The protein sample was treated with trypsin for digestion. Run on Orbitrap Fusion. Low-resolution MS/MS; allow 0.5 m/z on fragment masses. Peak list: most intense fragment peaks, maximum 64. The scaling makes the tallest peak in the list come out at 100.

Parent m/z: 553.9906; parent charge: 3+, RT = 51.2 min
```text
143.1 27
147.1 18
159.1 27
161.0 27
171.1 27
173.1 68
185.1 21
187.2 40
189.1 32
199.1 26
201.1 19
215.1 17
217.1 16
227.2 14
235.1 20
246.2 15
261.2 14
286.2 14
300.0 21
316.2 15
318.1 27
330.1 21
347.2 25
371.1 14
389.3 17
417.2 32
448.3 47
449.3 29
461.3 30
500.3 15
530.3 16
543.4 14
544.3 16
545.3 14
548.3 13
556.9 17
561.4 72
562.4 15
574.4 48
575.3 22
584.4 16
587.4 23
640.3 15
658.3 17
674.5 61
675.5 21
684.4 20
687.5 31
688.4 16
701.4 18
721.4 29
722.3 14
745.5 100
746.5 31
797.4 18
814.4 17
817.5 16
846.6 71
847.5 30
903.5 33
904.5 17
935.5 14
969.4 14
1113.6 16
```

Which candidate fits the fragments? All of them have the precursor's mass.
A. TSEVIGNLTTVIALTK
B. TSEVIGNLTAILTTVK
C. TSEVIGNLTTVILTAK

Choose B, TSEVIGNLTAILTTVK. Count of matched b and y ions: 12 for A, 15 for B and 12 for C.

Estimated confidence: confident, 99%
Annotated peaks: y(1) 147.1, a(2) 161.0, b(2)-H2O 171.1, b(2) 189.1, y(2) 246.2, b(3) 318.1, y(3) 347.2, a(4) 389.3, b(4) 417.2, y(4) 448.3, b(5) 530.3, y(5)-H2O 543.4, y(5)-NH3 544.3, precursor-H2O^3+ 548.3, y(5) 561.4, y(5) M+1 562.4, b(6) 587.4, y(6) 674.5, y(6) M+1 675.5, b(7)-NH3 684.4, b(7) 701.4, y(7) 745.5, y(7) M+1 746.5, b(8) 814.4, y(8) 846.6, y(8) M+1 847.5